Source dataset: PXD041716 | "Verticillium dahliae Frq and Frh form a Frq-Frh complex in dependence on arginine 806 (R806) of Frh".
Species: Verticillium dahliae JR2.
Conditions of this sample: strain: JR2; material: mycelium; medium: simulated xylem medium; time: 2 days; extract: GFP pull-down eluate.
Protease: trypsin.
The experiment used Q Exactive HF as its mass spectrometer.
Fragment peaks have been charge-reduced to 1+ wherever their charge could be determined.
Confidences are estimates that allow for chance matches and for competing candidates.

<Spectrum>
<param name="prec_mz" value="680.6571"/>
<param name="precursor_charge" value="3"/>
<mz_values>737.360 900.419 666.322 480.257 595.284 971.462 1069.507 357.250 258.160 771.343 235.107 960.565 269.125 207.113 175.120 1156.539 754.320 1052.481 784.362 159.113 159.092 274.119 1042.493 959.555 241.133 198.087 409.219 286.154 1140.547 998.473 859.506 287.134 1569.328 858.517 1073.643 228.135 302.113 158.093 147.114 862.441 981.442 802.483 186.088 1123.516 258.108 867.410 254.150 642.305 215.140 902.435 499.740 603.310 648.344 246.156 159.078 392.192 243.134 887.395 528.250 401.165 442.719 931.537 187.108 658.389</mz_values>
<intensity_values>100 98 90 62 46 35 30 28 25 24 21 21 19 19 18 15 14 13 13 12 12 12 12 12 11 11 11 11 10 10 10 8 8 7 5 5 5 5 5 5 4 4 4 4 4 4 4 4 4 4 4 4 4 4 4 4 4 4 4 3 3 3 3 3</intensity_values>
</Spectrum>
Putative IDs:
  WVGNANELNAAYAADAYAR (confident)
PTMs: none
Chemical formula: C90H130N26O29
Calculated monoisotopic mass: 2038.9497 Da
Share of listed intensity explained: 75%
Bond coverage: 15 of 18
Precursor neutral mass: 2038.949 Da
Order not shown by the fragments: W1-V2, G3-A5
Matched peaks: y1-17 158.093; immonium W 159.092; y1 175.120; internal NA 186.088; internal AY-28 207.113; internal EL-28 215.140; internal LN 228.135; internal AY 235.107; internal EL 243.134; y2 246.156; internal AAD 258.108; a2 258.160; b2 286.154; y3-17 392.192; y3 409.219; y4 480.257; b5 528.250; y5 595.284; b6 642.305; y6 666.322; y7 737.360; b7-17 754.320; b7 771.343; b8-17 867.410; y8 900.419; y9 971.462; b9-17 981.442; b9 998.473; y10 1042.493; b10-17 1052.481; b10 1069.507; b11-17 1123.516; b11 1140.547; y11 1156.539